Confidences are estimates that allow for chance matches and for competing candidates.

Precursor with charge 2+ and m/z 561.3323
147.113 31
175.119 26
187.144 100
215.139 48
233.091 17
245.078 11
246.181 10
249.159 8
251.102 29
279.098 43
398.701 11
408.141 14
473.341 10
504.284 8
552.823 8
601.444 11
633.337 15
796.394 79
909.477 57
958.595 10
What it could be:
1) YDEIKKVVK 99%
Modified residues: none | Mass error: +0.7 ppm | Backbone bonds with an ion: 7 of 8 | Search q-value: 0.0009 | Residues whose order the peaks leave open: K6-V7
Labelled peaks: 147.113 y1, 246.181 y2, 251.102 a2, 279.098 b2, 408.141 b3, 473.341 y4, 552.823 parent-NH3 2+, 601.444 y5, 958.595 y8

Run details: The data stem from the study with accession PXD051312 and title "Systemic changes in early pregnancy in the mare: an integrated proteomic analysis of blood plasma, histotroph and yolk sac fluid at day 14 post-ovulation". Material from Equus caballus was analysed. Digestion enzyme: trypsin. Precursors were fragmented using HCD.